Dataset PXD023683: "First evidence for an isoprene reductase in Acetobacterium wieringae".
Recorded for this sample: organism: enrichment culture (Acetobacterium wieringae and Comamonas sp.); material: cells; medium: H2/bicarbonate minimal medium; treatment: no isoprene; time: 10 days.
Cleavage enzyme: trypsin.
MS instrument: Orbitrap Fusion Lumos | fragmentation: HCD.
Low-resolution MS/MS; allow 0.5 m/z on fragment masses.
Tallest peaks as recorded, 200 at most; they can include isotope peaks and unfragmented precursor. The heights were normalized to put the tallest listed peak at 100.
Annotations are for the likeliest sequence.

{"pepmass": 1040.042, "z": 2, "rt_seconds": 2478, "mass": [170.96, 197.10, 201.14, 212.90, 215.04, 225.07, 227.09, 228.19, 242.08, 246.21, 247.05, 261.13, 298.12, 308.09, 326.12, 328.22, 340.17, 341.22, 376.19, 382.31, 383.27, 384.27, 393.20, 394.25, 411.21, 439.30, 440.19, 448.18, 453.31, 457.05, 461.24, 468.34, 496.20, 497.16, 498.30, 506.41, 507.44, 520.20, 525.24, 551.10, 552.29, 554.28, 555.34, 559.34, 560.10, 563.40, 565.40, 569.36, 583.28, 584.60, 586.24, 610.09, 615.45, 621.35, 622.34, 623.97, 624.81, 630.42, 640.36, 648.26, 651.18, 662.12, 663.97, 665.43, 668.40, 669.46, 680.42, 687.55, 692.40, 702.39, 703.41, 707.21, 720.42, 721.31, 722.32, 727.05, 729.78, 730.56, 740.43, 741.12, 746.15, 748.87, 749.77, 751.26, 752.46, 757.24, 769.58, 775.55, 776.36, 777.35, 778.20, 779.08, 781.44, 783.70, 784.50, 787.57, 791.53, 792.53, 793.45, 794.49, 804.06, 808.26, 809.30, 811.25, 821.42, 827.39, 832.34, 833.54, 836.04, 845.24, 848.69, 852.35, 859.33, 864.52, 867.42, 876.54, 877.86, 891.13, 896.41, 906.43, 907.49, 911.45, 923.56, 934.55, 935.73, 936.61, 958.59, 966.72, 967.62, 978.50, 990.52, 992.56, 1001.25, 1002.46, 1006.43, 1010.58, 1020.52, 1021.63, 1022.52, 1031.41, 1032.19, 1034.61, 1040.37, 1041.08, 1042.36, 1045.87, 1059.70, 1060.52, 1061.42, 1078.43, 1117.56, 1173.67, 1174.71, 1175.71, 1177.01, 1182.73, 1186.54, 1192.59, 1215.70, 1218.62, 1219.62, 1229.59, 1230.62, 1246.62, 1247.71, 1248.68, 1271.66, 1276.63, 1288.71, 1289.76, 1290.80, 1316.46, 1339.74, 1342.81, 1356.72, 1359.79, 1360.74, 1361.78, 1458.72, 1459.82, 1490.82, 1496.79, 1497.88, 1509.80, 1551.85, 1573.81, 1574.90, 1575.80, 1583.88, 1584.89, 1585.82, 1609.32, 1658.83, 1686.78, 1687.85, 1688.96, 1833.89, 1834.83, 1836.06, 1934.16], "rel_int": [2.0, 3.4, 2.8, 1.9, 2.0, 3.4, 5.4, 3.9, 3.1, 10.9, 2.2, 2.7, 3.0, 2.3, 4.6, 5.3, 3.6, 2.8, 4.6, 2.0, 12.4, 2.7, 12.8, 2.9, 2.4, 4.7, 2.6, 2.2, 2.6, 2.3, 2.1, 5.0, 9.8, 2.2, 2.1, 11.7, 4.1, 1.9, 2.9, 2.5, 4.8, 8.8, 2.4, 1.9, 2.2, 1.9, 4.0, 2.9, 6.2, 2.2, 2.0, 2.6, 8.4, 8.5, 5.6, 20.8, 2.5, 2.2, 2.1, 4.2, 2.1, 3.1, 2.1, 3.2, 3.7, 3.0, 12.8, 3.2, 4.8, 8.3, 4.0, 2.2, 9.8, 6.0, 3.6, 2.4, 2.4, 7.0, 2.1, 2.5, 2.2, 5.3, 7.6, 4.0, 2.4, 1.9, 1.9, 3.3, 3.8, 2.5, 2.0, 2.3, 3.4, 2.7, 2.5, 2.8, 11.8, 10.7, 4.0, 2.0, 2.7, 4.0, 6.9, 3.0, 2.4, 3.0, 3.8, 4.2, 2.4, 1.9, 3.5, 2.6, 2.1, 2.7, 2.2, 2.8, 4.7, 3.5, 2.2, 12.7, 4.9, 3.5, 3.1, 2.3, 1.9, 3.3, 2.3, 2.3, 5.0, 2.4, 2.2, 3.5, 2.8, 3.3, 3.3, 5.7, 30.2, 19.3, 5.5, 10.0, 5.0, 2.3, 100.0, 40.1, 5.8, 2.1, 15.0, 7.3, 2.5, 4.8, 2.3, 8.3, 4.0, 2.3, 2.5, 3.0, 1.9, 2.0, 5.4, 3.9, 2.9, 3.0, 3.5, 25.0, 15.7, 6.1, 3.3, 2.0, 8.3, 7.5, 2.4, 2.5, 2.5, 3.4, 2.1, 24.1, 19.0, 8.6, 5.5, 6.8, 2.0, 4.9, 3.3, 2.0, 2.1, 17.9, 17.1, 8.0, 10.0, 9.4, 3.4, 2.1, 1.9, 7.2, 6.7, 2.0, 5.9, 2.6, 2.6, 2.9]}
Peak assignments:
y2 +VK: 246.21
y3 +F: 393.20
y4 +L: 506.41
y5 +D: 621.35
y7 +LV: 833.54
y9 +PE: 1059.70
y10 +N: 1173.67
y11 +D: 1288.71
y12 +A: 1359.79
y13 +H: 1496.79
y14 +S: 1583.88
b3 +[Gln->pyro-Glu]-QTI: 326.12
b4 +G: 383.27
b5 +I: 496.20
b6 +S: 583.28
b8 +HA: 791.53
b9 +D: 906.43
b10 +N: 1020.52
b11 +P: 1117.56
b11²⁺: 559.34
b12 +E: 1246.62
b12²⁺: 623.97
b14 +LV: 1458.72
b15 +D: 1573.81
b17 +LF: 1833.89
y11-NH3: 1271.66
b3-H2O: 308.09
b6-H2O: 565.40
b7-H2O: 702.39
b10-H2O: 1002.46
b12-NH3: 1229.59
a5: 468.34
a7: 692.40
y12²⁺ or b13²⁺: 680.42
b7 or y6: 720.42
precursor-H2O²⁺: 1031.41
b4 iso1: 384.27
y3 iso1: 394.25
b5 iso1: 497.16
y4 iso1: 507.44
b9 iso1: 907.49
b10 iso1: 1021.63
y9 iso1: 1060.52
y10 iso1: 1174.71
b12 iso1: 1247.71
y11 iso1: 1289.76
y12 iso1: 1360.74
y13 iso1: 1497.88
b15 iso1: 1574.90
y14 iso1: 1584.89
b17 iso1: 1834.83
First choice: [Gln->pyro-Glu]-QTIGISHADNPELVDLFVK
Confidence: very strong, 99%
Elemental formula: C94H147N23O30
Theoretical neutral mass: 2078.0684 Da
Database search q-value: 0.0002
Observed mass: 2078.069 Da
Residues whose order the peaks leave open: Q1-I3, L13-V14, V18-K19